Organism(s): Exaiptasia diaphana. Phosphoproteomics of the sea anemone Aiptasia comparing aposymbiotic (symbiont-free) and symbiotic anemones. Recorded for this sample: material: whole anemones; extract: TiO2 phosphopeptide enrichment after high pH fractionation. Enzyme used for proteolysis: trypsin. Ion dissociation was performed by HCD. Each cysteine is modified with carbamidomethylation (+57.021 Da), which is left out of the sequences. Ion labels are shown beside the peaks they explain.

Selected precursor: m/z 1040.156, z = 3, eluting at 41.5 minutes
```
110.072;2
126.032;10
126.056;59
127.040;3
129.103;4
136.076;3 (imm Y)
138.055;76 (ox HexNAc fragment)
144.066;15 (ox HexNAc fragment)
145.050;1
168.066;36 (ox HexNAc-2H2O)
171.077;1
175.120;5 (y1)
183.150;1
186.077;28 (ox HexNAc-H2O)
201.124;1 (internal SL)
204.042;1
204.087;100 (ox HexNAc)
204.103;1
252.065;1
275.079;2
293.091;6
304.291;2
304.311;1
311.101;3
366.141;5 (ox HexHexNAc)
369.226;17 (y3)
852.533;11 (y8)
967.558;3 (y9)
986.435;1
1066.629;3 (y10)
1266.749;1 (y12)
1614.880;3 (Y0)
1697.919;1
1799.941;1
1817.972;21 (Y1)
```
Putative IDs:
1. YN[Glycan:HexNAc5Hex3]ASLVDGTLLVPPR picked at isotope +2	90%
Modifications: an N-glycan of composition HexNAc5Hex3 on N2 | Formula: C131H214N24O62 | Bond coverage: 6 of 14 | Protein: peptidylprolyl isomerase (A0A913WZE8) | Position in protein: 56-70 | Observed mass: 3117.446 Da (M+2 peak) | Order not shown by the fragments: Y1-A3, S4-L5, G8-V12